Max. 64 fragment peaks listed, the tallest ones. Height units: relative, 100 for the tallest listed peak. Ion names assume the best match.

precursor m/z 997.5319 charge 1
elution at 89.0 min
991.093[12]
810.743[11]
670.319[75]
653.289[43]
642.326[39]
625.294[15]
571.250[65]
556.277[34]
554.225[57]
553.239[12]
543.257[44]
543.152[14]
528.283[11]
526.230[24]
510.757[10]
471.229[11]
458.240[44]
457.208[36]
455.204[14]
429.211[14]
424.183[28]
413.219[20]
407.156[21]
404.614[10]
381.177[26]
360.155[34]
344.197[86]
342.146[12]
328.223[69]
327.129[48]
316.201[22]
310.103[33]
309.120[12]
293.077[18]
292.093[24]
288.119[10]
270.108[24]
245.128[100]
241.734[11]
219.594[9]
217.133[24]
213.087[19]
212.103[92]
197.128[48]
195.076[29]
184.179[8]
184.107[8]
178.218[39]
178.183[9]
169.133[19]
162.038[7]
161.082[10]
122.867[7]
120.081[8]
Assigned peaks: 328.223 is y3 +PVL | 212.103 is b2 +NP | 327.129 is b3 +D | 424.183 is b4 +P | 571.250 is b5 +F | 670.319 is b6 +V | 407.156 is b4-NH3 | 553.239 is b5-H2O | 554.225 is b5-NH3 | 653.289 is b6-NH3 | 184.107 is a2 | 543.257 is a5 | 642.326 is a6 | 344.197 is int. PFV | 360.155 is int. DPF | 457.208 is int. PDPF | 556.277 is int. PDPFV | 120.081 is immonium F
Putative IDs: {"NPDPFVPVL": "98%"}
Elemental formula: C48H72N10O13
Monoisotopic mass: 996.5280 Da
Bond coverage: 5 of 8
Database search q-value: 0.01
From protein: HEAT repeat-containing protein 1 (HEATR1, Q9H583)
Position in protein: 1685-1693
Taxon: Homo sapiens
Observed mass: 996.525 Da
Order not shown by the fragments: N1-P2, P7-L9

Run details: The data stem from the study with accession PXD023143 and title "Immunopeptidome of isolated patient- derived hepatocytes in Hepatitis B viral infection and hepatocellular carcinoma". organism=Homo sapiens. No enzymatic digestion preceded the measurement of these peptides. Recorded with HCD fragmentation (instrument: Orbitrap Fusion Lumos).